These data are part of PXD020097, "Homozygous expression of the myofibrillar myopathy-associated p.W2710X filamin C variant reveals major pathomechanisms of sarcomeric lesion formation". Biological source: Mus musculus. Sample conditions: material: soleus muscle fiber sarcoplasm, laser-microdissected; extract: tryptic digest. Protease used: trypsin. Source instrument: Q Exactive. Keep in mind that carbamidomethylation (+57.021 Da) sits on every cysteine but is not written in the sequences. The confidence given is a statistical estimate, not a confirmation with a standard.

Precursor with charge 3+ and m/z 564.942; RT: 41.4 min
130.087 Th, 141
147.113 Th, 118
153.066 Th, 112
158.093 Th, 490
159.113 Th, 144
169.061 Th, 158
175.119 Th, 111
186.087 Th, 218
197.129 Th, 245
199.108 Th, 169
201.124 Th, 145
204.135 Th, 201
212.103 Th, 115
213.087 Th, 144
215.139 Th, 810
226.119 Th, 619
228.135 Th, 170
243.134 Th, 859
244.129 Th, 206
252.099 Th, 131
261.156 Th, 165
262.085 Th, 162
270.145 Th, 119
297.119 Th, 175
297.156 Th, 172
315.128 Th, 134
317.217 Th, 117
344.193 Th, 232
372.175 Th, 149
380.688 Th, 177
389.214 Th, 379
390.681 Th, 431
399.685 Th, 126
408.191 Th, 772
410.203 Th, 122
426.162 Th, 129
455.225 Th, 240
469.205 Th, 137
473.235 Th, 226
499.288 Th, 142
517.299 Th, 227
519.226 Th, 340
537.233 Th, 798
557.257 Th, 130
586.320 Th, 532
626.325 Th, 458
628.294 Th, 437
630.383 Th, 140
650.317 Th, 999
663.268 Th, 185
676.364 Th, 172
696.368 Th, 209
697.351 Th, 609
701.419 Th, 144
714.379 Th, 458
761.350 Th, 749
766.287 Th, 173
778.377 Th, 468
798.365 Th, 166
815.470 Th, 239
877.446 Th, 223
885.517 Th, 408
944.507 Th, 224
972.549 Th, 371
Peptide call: LEEAGGATSVQIEM(+15.99)NK
Chance of being right: 99%
Also possible: n/a
PTMs: oxidation on M14; Chemical formula: C69H117N19O28S; Calculated mass: 1691.8036 Da; Measured neutral mass: 1691.804 Da; Order not shown by the fragments: L1-E2, A4-G6, T8-S9
Fragment matches: y1-NH3 130.087; y1 147.113; internal-AGG 186.087; a2 215.139; internal-VQ 228.135; b2 243.134; y2-NH3 244.129; y2 261.156; internal-M(+15.99)N 262.085; internal-EAGG 315.128; y3-CH4SO 344.193; b3 372.175; y6-H2O²⁺ 380.688; y3 408.191; y4-CH4SO 473.235; y4-H2O 519.226; y4 537.233; b6 557.257; y5-CH4SO 586.320; b7 628.294; y5 650.317; y6-CH4SO 714.379; y6-NH3 761.350; y6 778.377; b9-H2O 798.365; y7 877.446